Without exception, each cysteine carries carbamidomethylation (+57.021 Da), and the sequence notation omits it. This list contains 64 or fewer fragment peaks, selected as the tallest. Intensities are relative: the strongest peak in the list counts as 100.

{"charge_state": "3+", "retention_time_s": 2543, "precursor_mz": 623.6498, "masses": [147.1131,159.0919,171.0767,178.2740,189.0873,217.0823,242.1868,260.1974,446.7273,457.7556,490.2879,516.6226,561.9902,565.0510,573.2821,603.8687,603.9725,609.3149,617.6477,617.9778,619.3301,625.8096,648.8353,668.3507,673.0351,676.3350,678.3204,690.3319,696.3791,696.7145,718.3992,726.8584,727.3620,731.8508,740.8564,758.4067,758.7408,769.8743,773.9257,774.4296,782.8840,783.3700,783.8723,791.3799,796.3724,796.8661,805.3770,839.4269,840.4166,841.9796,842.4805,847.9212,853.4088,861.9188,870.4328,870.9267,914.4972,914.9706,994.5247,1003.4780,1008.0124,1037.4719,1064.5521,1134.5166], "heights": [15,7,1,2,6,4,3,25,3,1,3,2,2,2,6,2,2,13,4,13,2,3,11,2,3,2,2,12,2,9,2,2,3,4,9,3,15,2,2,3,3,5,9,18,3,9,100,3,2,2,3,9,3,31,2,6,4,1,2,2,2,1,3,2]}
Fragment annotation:
  147.1131 y1
  242.1868 y2-H2O
  260.1974 y2
  446.7273 b6 2+
  490.2879 y4
  573.2821 b4
  617.6477 prec-H2O 3+
  617.9778 prec-NH3 3+
  619.3301 y5
  625.8096 b9 2+
  648.8353 y10 2+
  690.3319 b10 2+
  718.3992 y6
  731.8508 b11-H2O 2+
  740.8564 b11 2+
  796.3724 b12-H2O 2+
  796.8661 b12-NH3 2+
  805.3770 b12 2+
  853.4088 b13-NH3 2+
  861.9188 b13 2+
  1003.4780 b7-NH3
  1134.5166 b8-NH3
First choice: (carb)-MIREYRQMVETELK, 80%
Neutral mass: 1867.928 Da

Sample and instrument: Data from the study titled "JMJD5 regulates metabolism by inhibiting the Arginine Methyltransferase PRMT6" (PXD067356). Species in the dataset: Homo sapiens and Mus musculus. The sample: genotype: JMJD5 catalytically dead mutant. Enzyme used for proteolysis: trypsin. Spectra were recorded on Orbitrap Fusion Lumos using HCD fragmentation.